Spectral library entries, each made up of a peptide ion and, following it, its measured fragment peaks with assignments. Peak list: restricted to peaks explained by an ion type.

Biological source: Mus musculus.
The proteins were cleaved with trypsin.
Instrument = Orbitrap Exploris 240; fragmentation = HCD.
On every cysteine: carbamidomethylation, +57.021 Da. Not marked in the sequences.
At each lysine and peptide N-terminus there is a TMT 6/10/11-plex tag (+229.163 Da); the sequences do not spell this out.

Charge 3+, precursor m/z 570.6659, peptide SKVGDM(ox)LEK
230.166	39	intact tag
337.728	5	b2++
376.270	20	y1
473.285	43	b5++
505.310	7	y2
549.333	100	precursor-CH4SO+++
618.394	7	y3
701.428	21	y4-CH4SO
873.475	10	y6-CH4SO
945.562	6	b5
972.541	5	y7-CH4SO
Match confidence: 99%

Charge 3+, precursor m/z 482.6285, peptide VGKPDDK
230.166	100	intact tag
301.239	9	a1
329.233	14	b1
358.260	12	a2
372.257	10	b3++
376.270	40	y1
478.295	29	b5++
491.295	27	y2
535.807	23	b6++
559.326	26	y6++
703.370	60	y4
Match confidence: 95%

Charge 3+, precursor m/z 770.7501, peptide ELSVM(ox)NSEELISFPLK
120.079	22	Imm-F
230.167	32	intact tag
376.270	51	y1
472.290	12	b2
489.350	25	y2
559.320	34	b3
586.403	100	y3
630.395	15	a4
640.374	14	b4-H2O
658.386	62	b4
733.470	25	y4
805.420	55	b5
820.498	39	y5
919.465	11	b6
1071.537	10	b8-CH4SO
1264.575	19	b9
Match confidence: 99%

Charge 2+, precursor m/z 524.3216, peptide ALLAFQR
112.085	9	Imm-R-NH3
120.079	59	Imm-F
158.090	10	y1-NH3
175.116	52	y1
227.172	4	int(LL)
230.167	30	intact tag
273.208	11	a1
276.130	9	int(FQ)
286.147	15	y2-NH3
298.208	6	int(LLA)
301.203	28	b1
303.173	5	y2
386.291	8	a2
414.285	42	b2
433.213	11	y3-NH3
450.239	5	y3
499.373	6	a3
504.248	5	y4-NH3
521.275	10	y4
527.367	70	b3
570.409	6	a4
598.403	100	b4
634.357	15	y5
717.474	10	a5
745.468	22	b5
747.438	20	y6
Match confidence: 99%

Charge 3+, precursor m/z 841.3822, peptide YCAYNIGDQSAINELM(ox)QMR
136.074	50	Imm-Y
175.116	27	y1
228.131	7	int(NI)
230.166	35	intact tag
244.089	8	int(DQ)
278.109	9	int(YN)
393.226	12	b1
417.185	7	y3-NH3
434.212	10	y3
517.246	7	y4-CH4SO
553.255	30	b2
581.242	6	y4
596.297	12	a3
624.292	68	b3
630.327	19	y5-CH4SO
694.326	12	y5
759.359	17	a4
787.351	49	b4
873.407	46	y7-CH4SO
901.393	100	b5
937.408	13	y7
986.489	29	y8-CH4SO
1014.474	21	b6
1057.528	14	y9-CH4SO
1058.529	17	y9-CH4SO 13C
1071.495	11	b7
1144.560	15	y10-CH4SO
1186.520	15	b8
Match confidence: 98%